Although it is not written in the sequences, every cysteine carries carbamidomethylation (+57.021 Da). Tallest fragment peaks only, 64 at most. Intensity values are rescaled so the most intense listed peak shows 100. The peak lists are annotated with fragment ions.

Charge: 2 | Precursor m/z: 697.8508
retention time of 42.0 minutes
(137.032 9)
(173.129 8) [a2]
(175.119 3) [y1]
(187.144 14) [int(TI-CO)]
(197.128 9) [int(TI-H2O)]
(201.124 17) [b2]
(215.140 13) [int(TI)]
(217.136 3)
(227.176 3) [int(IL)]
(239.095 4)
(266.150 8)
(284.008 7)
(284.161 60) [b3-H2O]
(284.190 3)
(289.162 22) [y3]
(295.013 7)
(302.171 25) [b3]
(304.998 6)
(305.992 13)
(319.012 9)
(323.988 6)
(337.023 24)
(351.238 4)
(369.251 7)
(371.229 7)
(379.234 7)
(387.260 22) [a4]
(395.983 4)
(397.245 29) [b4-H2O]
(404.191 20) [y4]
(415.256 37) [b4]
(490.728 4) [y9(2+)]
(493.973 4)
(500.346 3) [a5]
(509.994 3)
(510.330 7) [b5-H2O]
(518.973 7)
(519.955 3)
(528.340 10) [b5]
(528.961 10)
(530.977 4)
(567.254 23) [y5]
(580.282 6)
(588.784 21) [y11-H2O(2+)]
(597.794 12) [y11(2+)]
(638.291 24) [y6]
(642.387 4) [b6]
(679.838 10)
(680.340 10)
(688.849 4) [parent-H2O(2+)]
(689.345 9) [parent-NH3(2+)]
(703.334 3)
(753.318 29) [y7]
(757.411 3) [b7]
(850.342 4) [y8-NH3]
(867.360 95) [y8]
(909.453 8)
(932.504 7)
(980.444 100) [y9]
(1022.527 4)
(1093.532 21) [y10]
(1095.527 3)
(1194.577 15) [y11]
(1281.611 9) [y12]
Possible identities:
  ISTILNDAYDGGR: 99%
Monoisotopic mass: 1393.6838 Da; Protein match: Sodium-coupled monocarboxylate transporter 1 (SLC5A8, Q8N695); Protein positions: 214-226; Organism: Homo sapiens; Residues whose order the peaks leave open: none

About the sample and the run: The sample analysed here came from Homo sapiens. Fragmentation: HCD.